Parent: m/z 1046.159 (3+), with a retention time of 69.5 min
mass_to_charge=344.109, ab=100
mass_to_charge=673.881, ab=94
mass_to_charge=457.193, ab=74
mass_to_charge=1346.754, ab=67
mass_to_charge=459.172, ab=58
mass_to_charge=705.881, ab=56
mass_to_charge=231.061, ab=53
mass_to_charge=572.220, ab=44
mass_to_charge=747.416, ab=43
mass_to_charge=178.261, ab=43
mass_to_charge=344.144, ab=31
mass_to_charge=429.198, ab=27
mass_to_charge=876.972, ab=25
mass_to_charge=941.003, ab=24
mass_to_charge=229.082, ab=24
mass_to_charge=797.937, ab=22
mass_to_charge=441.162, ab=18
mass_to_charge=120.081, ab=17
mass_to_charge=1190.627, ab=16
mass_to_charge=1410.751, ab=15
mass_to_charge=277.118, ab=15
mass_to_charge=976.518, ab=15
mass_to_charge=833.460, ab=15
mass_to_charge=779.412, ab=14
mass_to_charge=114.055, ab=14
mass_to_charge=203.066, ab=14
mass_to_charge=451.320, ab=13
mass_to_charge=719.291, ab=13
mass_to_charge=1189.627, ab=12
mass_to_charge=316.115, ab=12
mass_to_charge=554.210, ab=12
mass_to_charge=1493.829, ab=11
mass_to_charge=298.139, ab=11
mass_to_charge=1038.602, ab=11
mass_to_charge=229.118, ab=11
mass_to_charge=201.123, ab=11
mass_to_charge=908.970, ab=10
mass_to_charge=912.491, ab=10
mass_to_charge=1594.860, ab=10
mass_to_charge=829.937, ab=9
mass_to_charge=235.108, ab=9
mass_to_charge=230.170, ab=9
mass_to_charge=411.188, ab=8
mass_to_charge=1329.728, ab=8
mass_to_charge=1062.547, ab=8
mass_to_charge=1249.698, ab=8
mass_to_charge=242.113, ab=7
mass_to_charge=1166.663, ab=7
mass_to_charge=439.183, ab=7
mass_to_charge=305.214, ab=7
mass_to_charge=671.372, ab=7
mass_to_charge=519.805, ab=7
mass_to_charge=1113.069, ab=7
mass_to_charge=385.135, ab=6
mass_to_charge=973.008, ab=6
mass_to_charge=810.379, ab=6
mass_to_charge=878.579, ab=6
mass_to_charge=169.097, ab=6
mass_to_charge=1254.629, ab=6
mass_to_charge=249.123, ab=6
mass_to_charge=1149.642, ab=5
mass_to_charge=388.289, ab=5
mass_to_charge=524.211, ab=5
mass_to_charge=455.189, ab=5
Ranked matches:
1. (+42.01)-ADDLDFETGDAGASATFPM(+15.99)QC(+57.02)SALRK(+304.21) [99%]
Modified residues: acetylation on the N-terminus, oxidation on M19, carbamidomethylation on C21 and a TMTpro tag on K26
Elemental formula: C126[13C]7H207N33[15N]2O48S2
Bonds covered: 15 of 25
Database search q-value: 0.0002
Residues whose order the peaks leave open: E7-A11, G12-A13, S14-A15, P18-M19, S22-R25
Marked peaks: 451.320 y1 +K(+304.21); 878.579 y5; 1038.602 y6 +C(+57.02); 519.805 y6^2; 1166.663 y7 +Q; 1410.751 y9 +PM(+15.99); 705.881 y9^2; 779.412 y10^2 +F; 829.937 y11^2 +T; 908.970 y13^2 +SA; 973.008 y15^2 +GA; 114.055 b1 +(+42.01)-A; 229.082 b2 +D; 344.109 b3 +D; 457.193 b4 +L; 572.220 b5 +D; 719.291 b6 +F; 1149.642 y7-NH3; 1249.698 y8-CH4SO; 1346.754 y9-CH4SO; 673.881 y9-CH4SO^2; 1493.829 y10-CH4SO; 747.416 y10-CH4SO^2; 1594.860 y11-CH4SO; 797.937 y11-CH4SO^2; 876.972 y13-CH4SO^2; 941.003 y15-CH4SO^2; 439.183 b4-H2O; 554.210 b5-H2O; 316.115 a3; 429.198 a4; 344.144 internal DDL; 459.172 internal DDLD; 120.081 imm(F); 305.214 intact tag

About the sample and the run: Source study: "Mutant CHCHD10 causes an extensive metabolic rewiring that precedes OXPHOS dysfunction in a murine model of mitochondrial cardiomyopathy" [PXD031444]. Species of origin: Mus musculus. Recorded for this sample: material: heart. Proteins were digested with trypsin. Mass spectrometer Orbitrap Fusion Lumos, fragmentation HCD.